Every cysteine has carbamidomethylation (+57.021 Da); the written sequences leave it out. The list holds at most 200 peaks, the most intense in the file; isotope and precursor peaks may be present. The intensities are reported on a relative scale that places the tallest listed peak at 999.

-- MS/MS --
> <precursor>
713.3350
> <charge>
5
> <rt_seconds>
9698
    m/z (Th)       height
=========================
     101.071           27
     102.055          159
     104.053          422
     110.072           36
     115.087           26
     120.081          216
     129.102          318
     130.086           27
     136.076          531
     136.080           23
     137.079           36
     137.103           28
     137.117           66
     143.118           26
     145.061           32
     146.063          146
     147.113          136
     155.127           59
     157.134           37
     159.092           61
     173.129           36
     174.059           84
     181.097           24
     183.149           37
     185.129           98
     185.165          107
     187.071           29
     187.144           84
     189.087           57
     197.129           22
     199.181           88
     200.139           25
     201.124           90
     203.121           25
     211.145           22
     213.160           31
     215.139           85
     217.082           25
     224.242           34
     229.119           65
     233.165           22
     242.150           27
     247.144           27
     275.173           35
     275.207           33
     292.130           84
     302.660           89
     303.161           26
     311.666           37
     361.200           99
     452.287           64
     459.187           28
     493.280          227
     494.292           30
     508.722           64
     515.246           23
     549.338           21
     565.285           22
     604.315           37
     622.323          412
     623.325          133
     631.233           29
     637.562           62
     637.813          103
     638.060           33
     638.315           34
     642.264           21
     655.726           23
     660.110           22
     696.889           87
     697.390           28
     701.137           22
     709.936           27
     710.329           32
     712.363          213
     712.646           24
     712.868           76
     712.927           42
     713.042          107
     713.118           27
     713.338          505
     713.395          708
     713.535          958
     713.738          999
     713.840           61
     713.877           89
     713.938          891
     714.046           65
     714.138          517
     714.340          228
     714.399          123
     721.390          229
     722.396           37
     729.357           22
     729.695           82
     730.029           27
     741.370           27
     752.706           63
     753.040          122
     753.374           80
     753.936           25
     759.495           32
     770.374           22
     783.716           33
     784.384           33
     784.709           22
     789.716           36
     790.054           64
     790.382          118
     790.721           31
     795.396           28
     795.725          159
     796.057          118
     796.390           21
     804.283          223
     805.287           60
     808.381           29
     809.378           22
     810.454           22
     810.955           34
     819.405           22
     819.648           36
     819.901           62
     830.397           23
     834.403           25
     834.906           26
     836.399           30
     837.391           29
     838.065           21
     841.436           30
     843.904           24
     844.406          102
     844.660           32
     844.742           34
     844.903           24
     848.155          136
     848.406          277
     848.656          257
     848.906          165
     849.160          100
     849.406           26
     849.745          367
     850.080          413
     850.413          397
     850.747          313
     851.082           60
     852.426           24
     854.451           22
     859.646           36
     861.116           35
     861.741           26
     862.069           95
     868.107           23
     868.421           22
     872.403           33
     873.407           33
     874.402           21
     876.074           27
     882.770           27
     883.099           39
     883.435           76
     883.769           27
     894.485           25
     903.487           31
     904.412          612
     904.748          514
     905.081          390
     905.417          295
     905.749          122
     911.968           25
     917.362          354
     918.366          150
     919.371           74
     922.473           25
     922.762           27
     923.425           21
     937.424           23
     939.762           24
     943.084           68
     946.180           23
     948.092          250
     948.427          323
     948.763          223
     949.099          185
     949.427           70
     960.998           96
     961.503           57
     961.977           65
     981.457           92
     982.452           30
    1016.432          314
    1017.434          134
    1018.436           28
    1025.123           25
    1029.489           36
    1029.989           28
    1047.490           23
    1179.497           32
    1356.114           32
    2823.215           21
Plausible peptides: {"[Acetyl]-MDDREDLVYQAKLAEQAERYDEMVESMKK": "very high"}
PTMs: acetylation on the N-terminus
Formula: C150H240N40O54S3
Monoisotopic mass: 3561.6426 Da
Matched intensity: 63%
Bonds covered: 14 of 28
Protein match: 14-3-3 protein epsilon (YWHAE, P62258)
Protein positions: 1-29
Residues the ladder does not order: D2-D6, A11-E15, A17-E22, S26-M27
Assignments: 101.071 (Imm-Q); 102.055 (Imm-E); 104.053 (Imm-M); 129.102 (y1-H2O); 130.086 (y1-NH3); 136.076 (Imm-Y); 137.079 (Imm-Y+i); 146.063 (a1); 147.113 (y1); 157.134 (internal-LA-CO); 174.059 (b1); 185.129 (internal-LA); 185.165 (internal-LV-CO); 189.087 (internal-ES-CO); 200.139 (internal-AK); 201.124 (internal-DL-CO); 213.160 (internal-LV); 217.082 (internal-ES); 229.119 (internal-DL); 247.144 (y4²⁺); 275.207 (y2); 292.130 (internal-YQ); 302.660 (y5-H2O²⁺); 303.161 (y5-H2O²⁺+i); 311.666 (y5²⁺); 361.200 (y6²⁺); 459.187 (b7²⁺); 493.280 (y4); 508.722 (b8²⁺); 604.315 (y5-H2O); 622.323 (y5); 623.325 (y5+i); 709.936 (p-NH3⁵⁺); 713.338 (p⁵⁺); 713.535 (p⁵⁺+i); 713.738 (p⁵⁺+2i); 713.938 (p⁵⁺+3i); 721.390 (y6); 722.396 (y6+i); 752.706 (y19³⁺); 753.040 (y19³⁺+i); 753.374 (y19³⁺+2i); 795.396 (y20³⁺); 804.283 (b6); 805.287 (b6+i); 808.381 (y13²⁺); 837.391 (b14-NH3²⁺); 849.745 (y21³⁺); 850.080 (y21³⁺+i); 850.413 (y21³⁺+2i); 850.747 (y21³⁺+3i); 852.426 (y7); 872.403 (y14²⁺); 882.770 (y22³⁺); 883.099 (y22³⁺+i); 883.435 (y22³⁺+2i); 883.769 (y22³⁺+3i); 904.412 (b22³⁺); 904.748 (b22³⁺+i); 905.081 (b22³⁺+2i); 905.417 (b22³⁺+3i); 917.362 (b7); 918.366 (b7+i); 919.371 (b7+2i); 948.092 (b23³⁺); 948.427 (b23³⁺+i); 948.763 (b23³⁺+2i); 949.099 (b23³⁺+3i); 1016.432 (b8); 1017.434 (b8+i); 1018.436 (b8+2i); 1179.497 (b9); 1356.114 (b22²⁺)

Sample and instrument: The sample originates from Homo sapiens. Conditions of this sample: material: cells; strain: 143B.TK- and its rho0 derivative (mixed); method: SILAC labelling, Q Exactive; silac mix: rho0 cells versus parental 143B.TK- cells. The peptides come from proteins digested with trypsin. Fragmentation was carried out by HCD.